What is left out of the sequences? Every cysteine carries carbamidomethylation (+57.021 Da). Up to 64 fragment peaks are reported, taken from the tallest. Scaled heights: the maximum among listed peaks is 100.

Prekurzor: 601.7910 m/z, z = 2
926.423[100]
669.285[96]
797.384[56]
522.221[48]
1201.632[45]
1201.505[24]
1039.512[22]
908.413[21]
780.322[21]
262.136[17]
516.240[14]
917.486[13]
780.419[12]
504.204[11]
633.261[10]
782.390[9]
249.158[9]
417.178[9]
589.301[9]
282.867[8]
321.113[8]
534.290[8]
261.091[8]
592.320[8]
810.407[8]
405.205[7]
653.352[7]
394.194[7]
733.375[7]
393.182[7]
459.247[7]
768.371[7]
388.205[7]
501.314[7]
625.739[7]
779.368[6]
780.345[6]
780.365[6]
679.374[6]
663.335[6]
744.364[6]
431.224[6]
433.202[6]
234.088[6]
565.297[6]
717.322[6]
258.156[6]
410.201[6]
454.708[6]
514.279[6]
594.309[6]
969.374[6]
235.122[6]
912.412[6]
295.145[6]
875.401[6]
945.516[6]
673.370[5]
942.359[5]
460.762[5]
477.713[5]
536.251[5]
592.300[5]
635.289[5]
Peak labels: a2 (249.158); int. EM (261.091); y2 (262.136); y3 (393.182); y7-H2O²⁺ (454.708); y4-H2O (504.204); y4 (522.221); b4 (534.290); int. KFEM (536.251); y5 (669.285); y6-H2O (779.368); y6-NH3 (780.365); y6 (797.384); b6 (810.407); y7-H2O (908.413); y7 (926.423); y8 (1039.512)
Match: YIEKFEMDK
ID confidence: 99%
Modified residues: none
Calculated mass: 1201.5689 Da
Mass error: -1.2 ppm
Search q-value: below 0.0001
Observed mass: 1201.567 Da

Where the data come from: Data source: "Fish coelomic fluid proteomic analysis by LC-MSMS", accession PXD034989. The digesting enzyme was trypsin. Measured on timsTOF Pro.